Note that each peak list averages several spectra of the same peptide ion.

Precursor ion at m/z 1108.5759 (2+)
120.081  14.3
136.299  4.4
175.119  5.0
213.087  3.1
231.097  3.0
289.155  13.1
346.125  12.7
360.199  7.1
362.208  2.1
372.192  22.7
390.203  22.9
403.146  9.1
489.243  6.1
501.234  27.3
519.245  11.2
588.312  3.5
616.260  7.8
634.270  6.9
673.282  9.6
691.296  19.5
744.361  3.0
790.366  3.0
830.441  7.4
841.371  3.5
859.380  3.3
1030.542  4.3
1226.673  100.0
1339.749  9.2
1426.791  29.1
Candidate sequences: {"[Formyl]-IFTEDGVSIPVTVIEVEANR": 0.90, "IFT[Formyl]EDGVSIPVTVIEVEANR": 0.10}
Too few site-determining ions to place the modification firmly.
Mods: formylation on the N-terminus | Calculated monoisotopic mass: 2215.1372 Da | Intensity explained: 97% | Backbone bonds with an ion: 14 of 19 | Protein match: Large ribosomal subunit protein uL3 (rplC, P60438) | Position in protein: 14-33
Matched peaks for the first candidate: 1226.673 y11 | 1426.791 y13 | 501.234 b4-H2O | 390.203 b3 | 372.192 b3-H2O | 691.296 b6 | 120.081 imm(F) | 289.155 b2 | 346.125 int TED | 519.245 b4 | 673.282 b6-H2O | 1339.749 y12 | 403.146 int TEDG | 616.260 b5-H2O | 830.441 y7 | 360.199 y3 | 634.270 b5 | 489.243 y4 | 175.119 y1 | 1030.542 y9 | 588.312 y5 | 859.380 b8-H2O | 213.087 int TE-H2O | 231.097 int TE | 790.366 b7 | 362.208 a3

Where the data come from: The material is from Escherichia coli. Fragmentation used: HCD.